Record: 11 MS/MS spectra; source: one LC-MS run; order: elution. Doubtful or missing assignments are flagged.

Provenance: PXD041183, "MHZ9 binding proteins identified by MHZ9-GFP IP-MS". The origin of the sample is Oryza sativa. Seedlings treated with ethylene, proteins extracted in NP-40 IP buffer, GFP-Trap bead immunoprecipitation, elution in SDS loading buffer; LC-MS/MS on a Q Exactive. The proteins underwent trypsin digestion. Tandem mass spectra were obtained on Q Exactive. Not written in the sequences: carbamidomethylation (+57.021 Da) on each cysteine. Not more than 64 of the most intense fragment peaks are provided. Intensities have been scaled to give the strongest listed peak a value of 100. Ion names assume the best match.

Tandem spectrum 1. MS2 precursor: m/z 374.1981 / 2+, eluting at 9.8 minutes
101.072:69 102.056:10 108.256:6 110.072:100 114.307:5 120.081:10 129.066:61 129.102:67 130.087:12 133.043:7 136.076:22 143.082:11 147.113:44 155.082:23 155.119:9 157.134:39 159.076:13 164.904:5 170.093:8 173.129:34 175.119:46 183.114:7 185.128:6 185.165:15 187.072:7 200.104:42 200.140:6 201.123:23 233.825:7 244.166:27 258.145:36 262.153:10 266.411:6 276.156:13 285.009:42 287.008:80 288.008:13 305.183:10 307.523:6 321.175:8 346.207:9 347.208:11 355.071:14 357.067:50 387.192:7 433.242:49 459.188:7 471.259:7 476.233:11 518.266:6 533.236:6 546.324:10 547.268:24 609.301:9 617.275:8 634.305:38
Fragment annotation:
- 147.113: y1 +K
- 276.156: y2 +E
- 476.233: y4 +AE
- 547.268: y5 +A
- 634.305: y6 +S
- 201.123: b2 +LS
- 129.102: y1-H2O
- 130.087: y1-NH3
- 258.145: y2-H2O
- 387.192: y3-H2O
- 617.275: y6-NH3
- 183.114: b2-H2O
- 173.129: a2
- 244.166: a3
- 102.056: E immonium
Likeliest peptide: LSAAEEK - 0.85
Calculated mass: 746.3810 Da

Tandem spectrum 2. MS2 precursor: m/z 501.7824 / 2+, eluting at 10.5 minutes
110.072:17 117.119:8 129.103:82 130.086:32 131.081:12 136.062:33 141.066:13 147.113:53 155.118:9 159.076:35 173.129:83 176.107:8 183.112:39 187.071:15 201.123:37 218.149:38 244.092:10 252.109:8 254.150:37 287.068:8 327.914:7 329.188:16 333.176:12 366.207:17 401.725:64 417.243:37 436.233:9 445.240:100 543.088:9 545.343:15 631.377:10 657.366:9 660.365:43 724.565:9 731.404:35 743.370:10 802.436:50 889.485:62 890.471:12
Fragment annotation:
- 147.113: y1 +K
- 218.149: y2 +A
- 333.176: y3 +D
- 731.404: y6 +LER
- 366.207: y6++
- 802.436: y7 +A
- 401.725: y7++
- 445.240: y8++ +S
- 201.123: b2 +LS
- 129.103: y1-H2O
- 130.086: y1-NH3
- 436.233: y8-H2O++
- 183.112: b2-H2O
- 254.150: b3-H2O
- 173.129: a2
- 131.081: internal-SA-CO
- 141.066: internal-SA-H2O
- 159.076: internal-SA
- 187.071: internal-DA
Likeliest peptide: LSALERDAK - 0.95
Calculated mass: 1001.5506 Da

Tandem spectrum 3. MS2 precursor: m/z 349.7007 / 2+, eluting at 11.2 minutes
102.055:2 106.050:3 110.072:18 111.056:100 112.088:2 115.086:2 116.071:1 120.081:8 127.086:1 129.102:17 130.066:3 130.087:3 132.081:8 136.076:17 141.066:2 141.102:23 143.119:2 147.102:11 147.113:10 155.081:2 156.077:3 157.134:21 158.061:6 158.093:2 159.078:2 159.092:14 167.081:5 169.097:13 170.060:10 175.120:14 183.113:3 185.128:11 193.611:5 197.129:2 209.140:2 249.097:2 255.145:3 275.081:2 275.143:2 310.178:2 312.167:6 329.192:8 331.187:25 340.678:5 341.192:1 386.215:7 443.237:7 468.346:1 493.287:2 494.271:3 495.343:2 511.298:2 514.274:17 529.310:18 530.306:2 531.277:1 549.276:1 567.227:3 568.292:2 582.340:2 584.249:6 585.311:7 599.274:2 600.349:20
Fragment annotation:
- 175.120: y1 +R
- 386.215: y4 +PGG
- 193.611: y4++
- 443.237: y5 +G
- 514.274: y6 +A
- 585.311: y7 +A
- 185.128: b2 +LA
- 158.093: y1-NH3
- 157.134: a2
- 112.088: R-NH3 immonium
Likeliest peptide: LAAGPGGR - 0.80

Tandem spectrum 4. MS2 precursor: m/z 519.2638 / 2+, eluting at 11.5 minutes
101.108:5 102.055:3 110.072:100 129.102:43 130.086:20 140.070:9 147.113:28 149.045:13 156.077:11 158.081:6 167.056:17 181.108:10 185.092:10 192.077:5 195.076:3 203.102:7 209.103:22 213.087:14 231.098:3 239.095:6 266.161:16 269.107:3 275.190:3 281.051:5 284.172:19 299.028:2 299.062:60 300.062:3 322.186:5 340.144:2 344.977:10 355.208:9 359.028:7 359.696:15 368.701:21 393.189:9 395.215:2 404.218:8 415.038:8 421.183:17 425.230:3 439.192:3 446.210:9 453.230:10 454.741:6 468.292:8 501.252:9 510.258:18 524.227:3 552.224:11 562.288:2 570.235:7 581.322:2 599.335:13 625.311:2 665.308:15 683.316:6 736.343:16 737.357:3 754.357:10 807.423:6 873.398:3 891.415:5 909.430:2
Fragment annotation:
- 147.113: y1 +K
- 284.172: y2 +H
- 355.208: y3 +A
- 468.292: y4 +L
- 599.335: y5 +M
- 368.701: y6++ +H
- 807.423: y7 +A
- 404.218: y7++
- 454.741: y8++ +T
- 231.098: b2 +ET
- 439.192: b4 +AH
- 570.235: b5 +M
- 683.316: b6 +L
- 754.357: b7 +A
- 891.415: b8 +H
- 446.210: b8++
- 129.102: y1-H2O
- 130.086: y1-NH3
- 266.161: y2-H2O
- 213.087: b2-H2O
- 421.183: b4-H2O
- 552.224: b5-H2O
- 665.308: b6-H2O
- 736.343: b7-H2O
- 873.398: b8-H2O
- 102.055: a1
- 203.102: a2
- 510.258: prec-H2O++
- 181.108: internal-AH-CO
- 209.103: internal-AH
- 269.107: internal-HM
- 322.186: internal-LAH
- 340.144: internal-AHM
- 453.230: internal-AHML
- 101.108: K immonium
- 110.072: H immonium
Likeliest peptide: ETAHMLAHK - 0.99
Calculated mass: 1036.5124 Da

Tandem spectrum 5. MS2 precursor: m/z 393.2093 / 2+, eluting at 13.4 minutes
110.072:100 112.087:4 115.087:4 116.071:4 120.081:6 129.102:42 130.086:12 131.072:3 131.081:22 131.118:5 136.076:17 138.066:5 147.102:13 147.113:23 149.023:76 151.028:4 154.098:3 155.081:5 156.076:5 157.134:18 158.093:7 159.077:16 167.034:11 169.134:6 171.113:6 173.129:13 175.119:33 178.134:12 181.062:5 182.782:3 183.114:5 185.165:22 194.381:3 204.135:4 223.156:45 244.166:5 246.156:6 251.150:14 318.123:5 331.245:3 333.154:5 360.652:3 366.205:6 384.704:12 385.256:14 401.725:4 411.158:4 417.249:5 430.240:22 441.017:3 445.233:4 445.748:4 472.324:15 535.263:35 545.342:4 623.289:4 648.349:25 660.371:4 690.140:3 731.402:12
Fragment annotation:
- 175.119: y1 +R
- 246.156: y2 +A
- 535.263: y5 +M[Oxidation]AA
- 648.349: y6 +L
- 251.150: b2 +HL
- 158.093: y1-NH3
- 223.156: a2
- 110.072: H immonium
- 112.087: R-NH3 immonium
Likeliest peptide: HLM[Oxidation]AAAR - 0.40

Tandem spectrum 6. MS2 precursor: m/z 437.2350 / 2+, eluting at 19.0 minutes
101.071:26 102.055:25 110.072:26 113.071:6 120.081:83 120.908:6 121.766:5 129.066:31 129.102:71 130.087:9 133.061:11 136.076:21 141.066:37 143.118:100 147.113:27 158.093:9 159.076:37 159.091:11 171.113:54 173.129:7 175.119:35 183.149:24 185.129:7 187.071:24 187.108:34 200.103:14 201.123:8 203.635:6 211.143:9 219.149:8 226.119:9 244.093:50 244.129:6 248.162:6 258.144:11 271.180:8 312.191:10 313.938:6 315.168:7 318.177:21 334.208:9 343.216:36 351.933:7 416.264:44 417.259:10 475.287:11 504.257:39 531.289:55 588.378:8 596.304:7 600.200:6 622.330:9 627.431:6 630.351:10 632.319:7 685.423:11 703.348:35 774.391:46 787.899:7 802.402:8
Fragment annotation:
- 147.113: y1 +K
- 318.177: y3 +GN
- 504.257: y4 +W
- 632.319: y5 +Q
- 703.348: y6 +A
- 774.391: y7 +A
- 171.113: b2 +VA
- 129.102: y1-H2O
- 130.087: y1-NH3
- 244.129: y2-NH3
- 143.118: a2
- 101.071: Q immonium
- 159.091: W immonium
Likeliest peptide: VAAQWGNK - 0.90
Calculated mass: 872.4505 Da

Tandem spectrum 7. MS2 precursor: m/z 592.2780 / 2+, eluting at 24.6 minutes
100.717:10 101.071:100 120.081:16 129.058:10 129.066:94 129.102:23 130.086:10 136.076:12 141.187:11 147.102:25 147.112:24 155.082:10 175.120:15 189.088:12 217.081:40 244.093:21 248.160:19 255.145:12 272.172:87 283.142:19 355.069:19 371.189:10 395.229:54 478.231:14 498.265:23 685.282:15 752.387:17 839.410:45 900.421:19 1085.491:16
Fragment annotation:
- 147.112: y1 +K
- 248.160: y2 +T
- 395.229: y3 +F
- 752.387: y6 +EEV
- 839.410: y7 +S
- 129.066: b2 +GA
- 244.093: b3 +D
- 129.102: y1-H2O
- 130.086: y1-NH3
- 101.071: a2
- 189.088: internal-TS
- 217.081: internal-DT
- 120.081: F immonium
Likeliest peptide: GADTSEEVFTK - 0.98
Calculated mass: 1182.5404 Da

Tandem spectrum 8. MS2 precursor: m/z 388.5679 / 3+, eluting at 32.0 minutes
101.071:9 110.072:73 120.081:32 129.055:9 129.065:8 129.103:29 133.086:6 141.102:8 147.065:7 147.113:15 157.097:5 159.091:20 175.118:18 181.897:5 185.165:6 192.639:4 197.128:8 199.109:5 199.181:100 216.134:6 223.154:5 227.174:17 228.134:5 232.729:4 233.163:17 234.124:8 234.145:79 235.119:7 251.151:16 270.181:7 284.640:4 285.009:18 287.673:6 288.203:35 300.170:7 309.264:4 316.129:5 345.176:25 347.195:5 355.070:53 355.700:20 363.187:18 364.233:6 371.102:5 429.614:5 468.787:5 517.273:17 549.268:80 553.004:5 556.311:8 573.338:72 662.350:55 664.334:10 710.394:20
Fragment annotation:
- 175.118: y1 +R
- 288.203: y2 +L
- 573.338: y5 +PTS
- 710.394: y6 +H
- 355.700: y6++
- 468.787: y8++ +LL
- 129.065: b2 +AG
- 228.134: b3 +V
- 556.311: y5-NH3
- 101.071: a2
- 270.181: internal-GVL
- 364.233: internal-LLH
- 110.072: H immonium
Likeliest peptide: AGVLLHPTSLR - 0.80

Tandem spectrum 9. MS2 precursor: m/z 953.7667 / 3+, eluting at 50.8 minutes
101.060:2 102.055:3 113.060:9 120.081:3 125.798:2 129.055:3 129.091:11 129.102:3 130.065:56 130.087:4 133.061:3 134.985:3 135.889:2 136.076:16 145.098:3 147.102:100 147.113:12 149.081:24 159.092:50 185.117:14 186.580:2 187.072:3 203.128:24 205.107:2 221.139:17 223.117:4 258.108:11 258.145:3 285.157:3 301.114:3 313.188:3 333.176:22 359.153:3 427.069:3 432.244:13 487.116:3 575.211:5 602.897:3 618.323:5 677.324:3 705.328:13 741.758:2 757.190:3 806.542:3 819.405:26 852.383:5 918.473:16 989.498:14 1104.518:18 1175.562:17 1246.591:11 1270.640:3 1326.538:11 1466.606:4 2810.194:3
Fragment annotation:
- 147.113: y1 +K
- 333.176: y3 +GE
- 432.244: y4 +V
- 618.323: y5 +W
- 819.405: y7 +NS
- 918.473: y8 +V
- 989.498: y9 +A
- 1104.518: y10 +D
- 1175.562: y11 +A
- 1246.591: y12 +A
- 705.328: b7
- 852.383: b8 +F
- 1326.538: b14
- 129.102: y1-H2O
- 130.087: y1-NH3
- 258.145: y2-H2O
- 575.211: b6-NH3
- 677.324: a7
- 187.072: internal-GE
- 258.108: internal-AAD
- 285.157: internal-AVN
- 301.114: internal-GEN
- 359.153: internal-TAAD
- 102.055: E immonium
- 120.081: F immonium
- 136.076: Y immonium
- 159.092: W immonium
Likeliest peptide: AGYGENLFGGSGSEWTAADAVNSWVGEK - 0.90
Calculated mass: 2858.2784 Da

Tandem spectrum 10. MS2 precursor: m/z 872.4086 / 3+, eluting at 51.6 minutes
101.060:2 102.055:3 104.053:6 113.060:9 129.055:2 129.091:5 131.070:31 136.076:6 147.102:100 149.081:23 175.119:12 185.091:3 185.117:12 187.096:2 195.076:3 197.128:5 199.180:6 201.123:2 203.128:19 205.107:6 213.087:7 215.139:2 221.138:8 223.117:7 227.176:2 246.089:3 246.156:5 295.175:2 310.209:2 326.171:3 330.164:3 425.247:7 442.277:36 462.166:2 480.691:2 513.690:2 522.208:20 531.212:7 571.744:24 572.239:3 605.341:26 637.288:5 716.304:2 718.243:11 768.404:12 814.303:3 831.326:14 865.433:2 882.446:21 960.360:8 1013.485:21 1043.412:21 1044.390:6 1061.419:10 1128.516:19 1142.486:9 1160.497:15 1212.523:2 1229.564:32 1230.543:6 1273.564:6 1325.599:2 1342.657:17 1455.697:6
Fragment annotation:
- 175.119: y1 +R
- 246.156: y2 +A
- 442.277: y4 +PV
- 605.341: y5 +Y
- 768.404: y6 +Y
- 882.446: y7 +N
- 1013.485: y8 +M
- 1128.516: y9 +D
- 1229.564: y10 +T
- 1342.657: y11 +I
- 213.087: b2 +DP
- 718.243: b7
- 831.326: b8 +I
- 960.360: b9 +E
- 1061.419: b10 +T
- 1160.497: b11 +V
- 1273.564: b12 +I
- 425.247: y4-NH3
- 1212.523: y10-NH3
- 195.076: b2-H2O
- 814.303: b8-NH3
- 1043.412: b10-H2O
- 1044.390: b10-NH3
- 1142.486: b11-H2O
- 185.091: a2
- 197.128: internal-PV
- 199.180: internal-II-CO
- 201.123: internal-TV
- 215.139: internal-IT
- 227.176: internal-II
- 246.089: internal-MN
- 330.164: internal-ETV
- 462.166: internal-TDMN
- 102.055: E immonium
- 104.053: M immonium
- 136.076: Y immonium
Likeliest peptide: DPSCSGNIETVIITDMNYYPVAR - 0.99
Calculated mass: 2614.2043 Da

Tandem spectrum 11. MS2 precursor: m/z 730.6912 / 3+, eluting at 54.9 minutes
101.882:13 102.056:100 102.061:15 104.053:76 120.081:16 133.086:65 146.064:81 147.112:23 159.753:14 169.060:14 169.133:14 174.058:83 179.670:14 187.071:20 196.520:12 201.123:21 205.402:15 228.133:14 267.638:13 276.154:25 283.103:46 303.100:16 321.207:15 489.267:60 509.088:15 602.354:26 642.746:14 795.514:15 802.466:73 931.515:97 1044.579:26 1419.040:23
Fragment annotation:
- 147.112: y1 +K
- 276.154: y2 +E
- 489.267: y4 +NV
- 602.354: y5 +L
- 802.466: y7 +SL
- 931.515: y8 +E
- 1044.579: y9 +I
- 174.058: b1 +[Acetyl]-M
- 303.100: b2 +E
- 146.064: a1
- 169.060: internal-EG-H2O
- 187.071: internal-EG
- 201.123: internal-SL
- 228.133: internal-NL
- 102.056: E immonium
- 104.053: M immonium
Likeliest peptide: [Acetyl]-MEGNSTNLDAAIESLLNVEK - 0.90
Calculated mass: 2189.0522 Da